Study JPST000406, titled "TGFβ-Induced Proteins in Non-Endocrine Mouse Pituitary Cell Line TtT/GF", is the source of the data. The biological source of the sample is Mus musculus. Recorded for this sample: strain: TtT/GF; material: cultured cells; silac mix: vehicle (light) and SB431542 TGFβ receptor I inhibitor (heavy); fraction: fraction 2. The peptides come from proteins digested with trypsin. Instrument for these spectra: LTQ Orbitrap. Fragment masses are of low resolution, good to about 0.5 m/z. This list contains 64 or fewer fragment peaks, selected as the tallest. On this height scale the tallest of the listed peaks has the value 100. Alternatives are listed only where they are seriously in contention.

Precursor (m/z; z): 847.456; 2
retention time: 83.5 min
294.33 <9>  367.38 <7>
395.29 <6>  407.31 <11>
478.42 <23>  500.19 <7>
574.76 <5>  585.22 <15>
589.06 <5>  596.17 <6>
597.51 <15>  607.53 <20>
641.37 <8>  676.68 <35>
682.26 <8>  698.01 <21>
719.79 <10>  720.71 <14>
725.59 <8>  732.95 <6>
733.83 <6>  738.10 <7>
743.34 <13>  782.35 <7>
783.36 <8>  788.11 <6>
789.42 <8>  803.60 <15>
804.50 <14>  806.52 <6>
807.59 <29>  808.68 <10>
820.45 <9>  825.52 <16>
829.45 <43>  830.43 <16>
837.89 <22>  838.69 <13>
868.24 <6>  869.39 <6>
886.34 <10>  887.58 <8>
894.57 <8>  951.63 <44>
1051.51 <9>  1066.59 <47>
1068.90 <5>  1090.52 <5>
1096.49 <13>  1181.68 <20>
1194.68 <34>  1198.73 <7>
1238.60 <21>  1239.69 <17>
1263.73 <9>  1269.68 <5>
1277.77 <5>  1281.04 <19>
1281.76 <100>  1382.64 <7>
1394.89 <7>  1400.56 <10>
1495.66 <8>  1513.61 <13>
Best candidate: EGLISQDGSSLEALLR[Label:13C(6)] (almost certain)
Share of listed intensity explained: 50%
Backbone bonds with an ion: 12 of 15
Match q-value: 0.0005
Organism: Mus musculus
Order not shown by the fragments: E1-L3, L15-R16
Peak annotations:
294.33 <9> [y2]  367.38 <7> [unassigned]
395.29 <6> [b4-H2O]  407.31 <11> [y3]
478.42 <23> [y4]  500.19 <7> [b5]
574.76 <5> [unassigned]  585.22 <15> [unassigned]
589.06 <5> [y11-H2O²⁺]  596.17 <6> [unassigned]
597.51 <15> [unassigned]  607.53 <20> [y5]
641.37 <8> [y12²⁺]  676.68 <35> [unassigned]
682.26 <8> [unassigned]  698.01 <21> [y13²⁺]
719.79 <10> [unassigned]  720.71 <14> [y6]
725.59 <8> [unassigned]  732.95 <6> [unassigned]
733.83 <6> [unassigned]  738.10 <7> [unassigned]
743.34 <13> [b7]  782.35 <7> [b8-H2O]
783.36 <8> [b8-NH3]  788.11 <6> [unassigned]
789.42 <8> [unassigned]  803.60 <15> [unassigned]
804.50 <14> [unassigned]  806.52 <6> [unassigned]
807.59 <29> [y7]  808.68 <10> [y7+i]
820.45 <9> [unassigned]  825.52 <16> [unassigned]
829.45 <43> [unassigned]  830.43 <16> [unassigned]
837.89 <22> [unassigned]  838.69 <13> [unassigned]
868.24 <6> [unassigned]  869.39 <6> [b9-H2O]
886.34 <10> [unassigned]  887.58 <8> [unassigned]
894.57 <8> [y8]  951.63 <44> [y9]
1051.51 <9> [unassigned]  1066.59 <47> [y10]
1068.90 <5> [unassigned]  1090.52 <5> [unassigned]
1096.49 <13> [unassigned]  1181.68 <20> [unassigned]
1194.68 <34> [y11]  1198.73 <7> [b12-H2O]
1238.60 <21> [unassigned]  1239.69 <17> [unassigned]
1263.73 <9> [y12-H2O]  1269.68 <5> [b13-H2O]
1277.77 <5> [unassigned]  1281.04 <19> [unassigned]
1281.76 <100> [y12]  1382.64 <7> [b14-H2O]
1394.89 <7> [y13]  1400.56 <10> [unassigned]
1495.66 <8> [unassigned]  1513.61 <13> [unassigned]